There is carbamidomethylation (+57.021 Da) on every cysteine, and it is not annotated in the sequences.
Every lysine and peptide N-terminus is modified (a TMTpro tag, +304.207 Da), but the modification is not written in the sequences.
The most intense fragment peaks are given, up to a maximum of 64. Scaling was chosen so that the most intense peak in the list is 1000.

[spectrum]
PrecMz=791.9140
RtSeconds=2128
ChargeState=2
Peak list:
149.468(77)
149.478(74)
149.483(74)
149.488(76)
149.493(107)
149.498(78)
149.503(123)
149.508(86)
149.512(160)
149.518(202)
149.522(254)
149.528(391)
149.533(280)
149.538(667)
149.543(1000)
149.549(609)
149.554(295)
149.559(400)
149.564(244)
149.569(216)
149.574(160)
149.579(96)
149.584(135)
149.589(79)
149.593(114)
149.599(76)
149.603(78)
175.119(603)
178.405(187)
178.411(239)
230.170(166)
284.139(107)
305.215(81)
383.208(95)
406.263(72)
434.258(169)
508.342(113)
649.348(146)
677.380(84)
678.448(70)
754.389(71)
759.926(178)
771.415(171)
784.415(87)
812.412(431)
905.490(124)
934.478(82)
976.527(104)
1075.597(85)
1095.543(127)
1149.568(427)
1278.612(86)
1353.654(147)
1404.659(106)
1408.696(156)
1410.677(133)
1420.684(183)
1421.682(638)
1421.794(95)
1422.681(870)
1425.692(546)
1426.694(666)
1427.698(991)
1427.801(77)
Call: EGGTYPWVVDR (near certain)
Mass error: +1.4 ppm
Share of listed intensity explained: 18%
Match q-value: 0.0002
Protein's organism: Homo sapiens
Neutral mass: 1581.813 Da
Order not fixed by the main ion series: G2-T4, P6-W7, V8-D10
Fragment annotation: 175.119 (y1), 812.412 (b5), 1149.568 (y10), 771.415 (y6), 434.258 (b1), 1408.696 (b10), 649.348 (b4), 1095.543 (b7), 784.415 (a5), 934.478 (y7), 305.215 (whole tag), 406.263 (a1), 754.389 (y6-NH3)

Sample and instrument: The analysed material came from Homo sapiens. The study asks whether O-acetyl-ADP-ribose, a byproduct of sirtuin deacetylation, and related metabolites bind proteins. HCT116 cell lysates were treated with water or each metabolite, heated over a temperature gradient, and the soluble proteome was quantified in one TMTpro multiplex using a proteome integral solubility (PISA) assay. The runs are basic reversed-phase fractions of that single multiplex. The proteins had been digested by trypsin. Which instrument and fragmentation? Orbitrap Fusion Lumos and HCD.